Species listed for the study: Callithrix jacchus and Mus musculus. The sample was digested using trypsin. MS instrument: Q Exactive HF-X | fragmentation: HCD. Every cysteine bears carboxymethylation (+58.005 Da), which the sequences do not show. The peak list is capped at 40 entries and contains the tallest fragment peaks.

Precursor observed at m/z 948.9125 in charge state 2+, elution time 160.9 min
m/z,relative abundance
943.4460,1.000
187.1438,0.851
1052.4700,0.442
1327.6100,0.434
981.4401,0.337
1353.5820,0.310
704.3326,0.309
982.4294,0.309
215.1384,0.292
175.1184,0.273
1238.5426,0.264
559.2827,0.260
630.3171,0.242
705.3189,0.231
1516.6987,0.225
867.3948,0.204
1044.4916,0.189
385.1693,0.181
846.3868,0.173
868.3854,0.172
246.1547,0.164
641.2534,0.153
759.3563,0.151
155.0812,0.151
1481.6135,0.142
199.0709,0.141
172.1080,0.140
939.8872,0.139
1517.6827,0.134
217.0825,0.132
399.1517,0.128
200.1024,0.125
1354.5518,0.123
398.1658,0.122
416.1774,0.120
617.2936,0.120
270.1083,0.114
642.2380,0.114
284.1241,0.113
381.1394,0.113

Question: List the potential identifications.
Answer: QASEQN(+0.98)WANYSAEQNR (99%)

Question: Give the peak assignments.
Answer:
1052.4700	y9
981.4401	y8
1353.5820	y11
704.3326	y6
175.1184	y1
1238.5426	y10
867.3948	y7
641.2534	b6-H2O
1481.6135	y12
172.1080	a2
939.8872	precursor-H2O²⁺
399.1517	b4-NH3
200.1024	b2
398.1658	b4-H2O
416.1774	b4
617.2936	y5
270.1083	b3-NH3
642.2380	b6-NH3

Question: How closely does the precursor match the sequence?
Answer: Calculated m/z 948.9090 implies an error of +3.7 ppm.

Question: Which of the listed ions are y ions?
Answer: y1, y5, y6, y7, y8, y9, y10, y11 and y12.

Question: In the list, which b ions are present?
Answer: b2 and b4.

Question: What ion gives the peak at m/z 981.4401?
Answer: m/z 981.4401 is identified as y8, representing the last 8 residues (NYSAEQNR), charge 1+.